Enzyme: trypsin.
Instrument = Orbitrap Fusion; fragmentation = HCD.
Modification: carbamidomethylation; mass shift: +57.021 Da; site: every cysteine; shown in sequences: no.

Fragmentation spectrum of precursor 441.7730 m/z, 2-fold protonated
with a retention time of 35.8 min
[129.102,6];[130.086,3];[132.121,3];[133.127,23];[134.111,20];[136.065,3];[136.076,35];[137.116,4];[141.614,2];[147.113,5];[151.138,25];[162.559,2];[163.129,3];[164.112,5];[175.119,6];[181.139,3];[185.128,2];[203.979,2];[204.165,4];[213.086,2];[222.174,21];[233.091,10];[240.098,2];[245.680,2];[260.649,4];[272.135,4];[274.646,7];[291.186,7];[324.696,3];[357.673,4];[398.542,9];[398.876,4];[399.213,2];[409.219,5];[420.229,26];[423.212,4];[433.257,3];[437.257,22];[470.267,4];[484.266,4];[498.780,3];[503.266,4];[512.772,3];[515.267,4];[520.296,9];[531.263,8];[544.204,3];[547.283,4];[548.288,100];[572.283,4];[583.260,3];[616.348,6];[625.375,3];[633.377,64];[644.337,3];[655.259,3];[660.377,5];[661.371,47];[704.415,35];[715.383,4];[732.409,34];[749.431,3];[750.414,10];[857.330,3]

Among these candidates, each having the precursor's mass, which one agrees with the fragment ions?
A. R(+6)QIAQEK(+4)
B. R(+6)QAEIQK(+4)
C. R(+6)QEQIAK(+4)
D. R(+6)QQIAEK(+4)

C

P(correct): 99%
What each peak is:
y1: 151.138
y2: 222.174
b2: 291.186
b3: 420.229
b4: 548.288
b4(2+): 274.646
b5: 661.371
b6: 732.409
y1-H2O: 133.127
y1-NH3: 134.111
y2-H2O: 204.165
b4-NH3: 531.263
b6-NH3: 715.383
a4: 520.296
a5: 633.377
a6: 704.415
prec-NH3(2+): 433.257
internal IA: 185.128